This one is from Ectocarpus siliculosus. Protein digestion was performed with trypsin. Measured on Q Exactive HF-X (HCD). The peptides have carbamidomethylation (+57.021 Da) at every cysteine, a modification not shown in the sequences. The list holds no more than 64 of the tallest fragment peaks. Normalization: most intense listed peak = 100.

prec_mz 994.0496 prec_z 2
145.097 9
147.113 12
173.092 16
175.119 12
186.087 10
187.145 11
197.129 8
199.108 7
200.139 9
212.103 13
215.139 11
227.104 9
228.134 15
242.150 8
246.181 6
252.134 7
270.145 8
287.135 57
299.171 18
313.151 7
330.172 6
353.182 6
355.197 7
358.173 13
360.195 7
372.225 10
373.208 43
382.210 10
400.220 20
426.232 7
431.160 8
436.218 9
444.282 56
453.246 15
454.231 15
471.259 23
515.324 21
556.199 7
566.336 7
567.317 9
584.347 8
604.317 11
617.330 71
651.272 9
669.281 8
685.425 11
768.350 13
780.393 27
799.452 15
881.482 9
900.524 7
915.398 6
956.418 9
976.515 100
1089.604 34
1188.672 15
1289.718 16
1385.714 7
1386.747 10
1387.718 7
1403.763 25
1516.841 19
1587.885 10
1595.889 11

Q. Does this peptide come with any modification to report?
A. No, there is none to report.

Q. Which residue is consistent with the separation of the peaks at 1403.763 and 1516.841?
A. Spacing 113.078 -> leucine or isoleucine (L/I), residue mass 113.084.

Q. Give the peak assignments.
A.
147.113: y1 +K
373.208: y3 +PE
617.330: y5 +PF
780.393: y6 +Y
976.515: y8 +PV
1089.604: y9 +I
1188.672: y10 +V
1289.718: y11 +T
1403.763: y12 +N
1516.841: y13 +L
1587.885: y14 +A
173.092: b2 +TA
287.135: b3 +N
400.220: b4 +L
471.259: b5 +A
584.347: b6 +L
355.197: y3-H2O
382.210: b4-H2O
453.246: b5-H2O
454.231: b5-NH3
567.317: b6-NH3
881.482: b9-NH3
145.097: a2
372.225: a4
186.087: internal-AN
197.129: internal-PV
199.108: internal-PE-CO
200.139: internal-NL-CO
227.104: internal-PE
228.134: internal-NL
299.171: internal-ANL
360.195: internal-PVY
604.317: internal-PVYPF

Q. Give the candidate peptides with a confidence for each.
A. TANLALNTVIPVYPFPEK, probability 99%

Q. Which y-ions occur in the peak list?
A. y1, y3, y5, y6, y8, y9, y10, y11, y12, y13 and y14.